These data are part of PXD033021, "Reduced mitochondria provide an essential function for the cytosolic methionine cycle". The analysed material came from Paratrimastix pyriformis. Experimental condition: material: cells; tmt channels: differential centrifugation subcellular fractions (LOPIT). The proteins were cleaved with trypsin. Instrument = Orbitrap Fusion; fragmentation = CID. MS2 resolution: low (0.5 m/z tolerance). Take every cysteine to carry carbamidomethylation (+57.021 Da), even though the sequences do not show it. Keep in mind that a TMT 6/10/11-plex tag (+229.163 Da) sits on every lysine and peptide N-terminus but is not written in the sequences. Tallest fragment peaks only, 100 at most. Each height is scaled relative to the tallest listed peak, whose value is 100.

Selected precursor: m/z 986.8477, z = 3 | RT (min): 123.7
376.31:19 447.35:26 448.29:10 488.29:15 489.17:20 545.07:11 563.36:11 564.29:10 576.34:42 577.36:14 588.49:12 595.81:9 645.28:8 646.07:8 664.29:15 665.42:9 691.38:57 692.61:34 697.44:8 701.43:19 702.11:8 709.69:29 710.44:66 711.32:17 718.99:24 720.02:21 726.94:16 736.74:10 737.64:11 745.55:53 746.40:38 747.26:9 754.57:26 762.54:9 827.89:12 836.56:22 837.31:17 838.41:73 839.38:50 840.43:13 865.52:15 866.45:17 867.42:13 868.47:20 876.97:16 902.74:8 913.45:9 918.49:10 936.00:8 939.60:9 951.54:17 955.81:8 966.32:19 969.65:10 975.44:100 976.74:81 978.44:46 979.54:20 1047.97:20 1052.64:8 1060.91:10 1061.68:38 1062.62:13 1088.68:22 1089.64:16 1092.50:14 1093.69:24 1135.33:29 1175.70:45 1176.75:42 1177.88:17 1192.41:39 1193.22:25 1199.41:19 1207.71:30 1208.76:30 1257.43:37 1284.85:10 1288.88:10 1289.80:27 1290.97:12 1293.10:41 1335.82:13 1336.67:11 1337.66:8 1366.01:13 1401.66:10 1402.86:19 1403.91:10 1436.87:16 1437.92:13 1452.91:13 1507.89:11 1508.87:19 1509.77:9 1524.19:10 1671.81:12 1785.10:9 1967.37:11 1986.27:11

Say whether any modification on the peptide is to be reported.
Modifications to report: none.

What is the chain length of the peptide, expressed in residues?
22 amino acid residues.

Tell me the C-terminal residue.
K, that is, lysine.

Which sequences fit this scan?
YGLTSNINDQTAYLSIHFDEAK [0.99]

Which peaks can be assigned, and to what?
y1 376.31
y2 447.35
y2 isotope 448.29
y6(2+) 488.29
b3 563.36
y3 576.34
y3 isotope 577.36
y8(2+) 588.49
b4 664.29
y4 691.38
b11(2+) 718.99
b12-18(2+) 745.55
b12(2+) 754.57
y5 838.41
y5 isotope 839.38
b6 865.52
b15(2+) 936.00
y6 975.44
b7 978.44
b7 isotope 979.54
y16(2+) 1047.97
b17(2+) 1060.91
y7 1088.68
y7 isotope 1089.64
b8 1092.50
y8 1175.70
y8 isotope 1176.75
b19(2+) 1192.41
b9 1207.71
y9 1288.88
b10 1335.82
b10 isotope 1336.67
b11 1436.87
b11 isotope 1437.92
b12 1507.89

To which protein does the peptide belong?
DOMON domain-containing protein (PAPYR_83, A0ABQ8UWN4), residues 103 to 124.

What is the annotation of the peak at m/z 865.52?
m/z 865.52: b6, the first 6 residues (YGLTSN), charge 1+.

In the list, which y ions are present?
y1, y2, y3, y4, y5, y6, y7, y8, y9 and y16.